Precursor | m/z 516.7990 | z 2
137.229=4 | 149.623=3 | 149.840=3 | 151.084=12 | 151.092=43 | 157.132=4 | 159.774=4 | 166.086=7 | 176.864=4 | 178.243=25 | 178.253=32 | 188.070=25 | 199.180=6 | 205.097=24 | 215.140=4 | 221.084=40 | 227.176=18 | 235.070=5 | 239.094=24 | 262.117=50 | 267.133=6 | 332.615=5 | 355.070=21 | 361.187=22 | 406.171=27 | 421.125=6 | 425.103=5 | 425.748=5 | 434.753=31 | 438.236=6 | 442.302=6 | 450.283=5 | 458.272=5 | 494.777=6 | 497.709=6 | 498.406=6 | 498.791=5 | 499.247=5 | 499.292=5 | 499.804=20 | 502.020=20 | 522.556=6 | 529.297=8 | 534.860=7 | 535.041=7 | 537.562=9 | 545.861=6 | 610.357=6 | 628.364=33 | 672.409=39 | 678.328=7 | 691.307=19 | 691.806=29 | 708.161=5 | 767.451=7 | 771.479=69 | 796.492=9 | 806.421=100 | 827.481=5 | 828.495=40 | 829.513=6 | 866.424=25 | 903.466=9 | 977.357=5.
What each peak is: {"205.097": "y1+ +W", "262.117": "y2+ +G", "361.187": "y3+ +V", "678.328": "y6+ +SMV", "806.421": "y7+ +K", "227.176": "b2+ +IL", "442.302": "b4+ +KS", "672.409": "b6+ +MV", "771.479": "b7+ +V", "828.495": "b8+ +G", "199.180": "a2+"}
First choice: ILKSMVVGW
Confidence in the match: 0.99
Mods: none
Calculated monoisotopic mass: 1031.5838 Da
Mass error: -0.3 ppm
Intensity explained: 38%
Bond coverage: 6 of 8
Protein match: DNA polymerase epsilon catalytic subunit A (POLE, Q07864)
Position in protein: 1794-1802
Order not shown by the fragments: M5-V6

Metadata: The sample derives from Homo sapiens. Sample details: material: CD34-enriched hematopoietic progenitor cells from mobilized blood; clinical group: benign (no hematological malignancy); extract: HLA class I peptides (W6/32 immunoaffinity); method: nano-LC-MS/MS, Orbitrap Fusion Lumos, CID, positive. Digestion protocol: none (no protease). Fragmentation mode: CID.